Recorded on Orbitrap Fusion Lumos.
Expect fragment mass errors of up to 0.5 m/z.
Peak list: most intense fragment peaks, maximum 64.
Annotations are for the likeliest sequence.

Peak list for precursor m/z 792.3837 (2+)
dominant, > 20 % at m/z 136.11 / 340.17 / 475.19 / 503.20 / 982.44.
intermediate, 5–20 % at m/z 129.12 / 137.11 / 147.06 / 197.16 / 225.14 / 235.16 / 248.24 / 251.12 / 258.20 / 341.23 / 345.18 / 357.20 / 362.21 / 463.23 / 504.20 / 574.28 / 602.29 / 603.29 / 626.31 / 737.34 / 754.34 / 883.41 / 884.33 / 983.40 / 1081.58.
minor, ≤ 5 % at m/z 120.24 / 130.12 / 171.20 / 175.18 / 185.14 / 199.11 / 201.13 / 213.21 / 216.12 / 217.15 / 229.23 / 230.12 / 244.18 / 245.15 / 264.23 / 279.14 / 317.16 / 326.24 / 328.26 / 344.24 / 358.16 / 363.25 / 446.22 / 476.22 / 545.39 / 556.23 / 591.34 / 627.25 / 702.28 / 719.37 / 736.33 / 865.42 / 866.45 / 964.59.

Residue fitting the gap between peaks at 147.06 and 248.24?
gap=101.18; residue=threonine (T); residue mass=101.05

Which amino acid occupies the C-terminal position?
Lysine [K].

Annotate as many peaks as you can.
147.06,y1+ +K
248.24,y2+ +T
362.21,y3+ +N
463.23,y4+ +T
626.31,y5+ +Y
754.34,y6+ +Q
883.41,y7+ +E
982.44,y8+ +V
1081.58,y9+ +V
225.14,b2+ +[Ammonia-loss]-QI
340.17,b3+ +D
503.20,b4+ +Y
602.29,b5+ +V
129.12,y1-H2O+
344.24,y3-H2O+
345.18,y3-NH3+
446.22,y4-NH3+
736.33,y6-H2O+
865.42,y7-H2O+
197.16,a2+
475.19,a4+
574.28,a5+
136.11,imm. Y
363.25,y3+ isotope
504.20,b4+ isotope
627.25,y5+ isotope
884.33,y7+ isotope
983.40,y8+ isotope

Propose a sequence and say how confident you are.
[Ammonia-loss]-QIDYVVEQYTNTK
Est. probability: 99%
Runners-up: -

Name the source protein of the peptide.
Prominin-1 (Prom1, O54990), residues 212 to 224.

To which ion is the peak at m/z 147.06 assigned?
m/z 147.06 = y1+; the last residue (K), charge 1+.

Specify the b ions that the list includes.
b2, b3, b4 and b5.